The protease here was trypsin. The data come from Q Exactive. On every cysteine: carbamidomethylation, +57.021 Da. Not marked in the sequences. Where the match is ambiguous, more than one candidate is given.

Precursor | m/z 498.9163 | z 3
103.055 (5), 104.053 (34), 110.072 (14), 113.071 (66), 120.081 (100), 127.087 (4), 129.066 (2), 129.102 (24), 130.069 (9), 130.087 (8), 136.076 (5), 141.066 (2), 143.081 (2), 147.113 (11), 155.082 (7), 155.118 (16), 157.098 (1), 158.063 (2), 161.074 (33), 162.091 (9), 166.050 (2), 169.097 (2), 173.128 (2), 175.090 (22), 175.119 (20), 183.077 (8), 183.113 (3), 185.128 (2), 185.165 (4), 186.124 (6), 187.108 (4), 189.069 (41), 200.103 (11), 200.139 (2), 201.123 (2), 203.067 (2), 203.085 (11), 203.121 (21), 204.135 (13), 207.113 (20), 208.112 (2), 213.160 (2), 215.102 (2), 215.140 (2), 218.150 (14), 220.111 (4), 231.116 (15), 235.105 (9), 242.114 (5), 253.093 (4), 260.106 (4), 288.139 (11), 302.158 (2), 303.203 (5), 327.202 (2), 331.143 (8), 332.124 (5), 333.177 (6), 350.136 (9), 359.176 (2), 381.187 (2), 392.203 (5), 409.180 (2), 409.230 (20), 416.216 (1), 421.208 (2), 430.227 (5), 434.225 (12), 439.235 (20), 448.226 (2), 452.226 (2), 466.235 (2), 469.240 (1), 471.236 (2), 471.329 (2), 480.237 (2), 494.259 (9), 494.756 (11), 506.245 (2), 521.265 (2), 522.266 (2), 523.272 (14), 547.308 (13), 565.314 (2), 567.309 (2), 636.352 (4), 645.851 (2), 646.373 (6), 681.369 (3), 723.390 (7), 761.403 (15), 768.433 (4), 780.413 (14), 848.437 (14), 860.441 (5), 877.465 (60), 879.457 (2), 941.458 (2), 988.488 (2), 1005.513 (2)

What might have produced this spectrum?
GMVMAQPGSINPHR (99%)

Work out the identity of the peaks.
y8 (877.465) | b2 (189.069) | Imm-M (104.053) | a2 (161.074) | y3 (409.230) | y8++ (439.235) | y1 (175.119) | y4 (523.272) | y7 (780.413) | Imm-H (110.072) | b3 (288.139) | y9-NH3++ (494.756) | y9-H2O++ (494.259) | int. MAQ (331.143) | y6 (723.390) | int. PGS (242.114) | y3-NH3 (392.203) | y8-NH3 (860.441) | y8-H2O++ (430.227) | y5 (636.352) | y9 (1005.513) | y9-NH3 (988.488) | y4-NH3 (506.245) | int. PGSIN (469.240)
Probable second peptide in the scan: MAGVDHIHAGTVVGK (3+), giving y1 (147.113) | b2 (203.085) | y2 (204.135) | b3 (260.106) | y3 (303.203) | b4 (359.176) | y8 (768.433)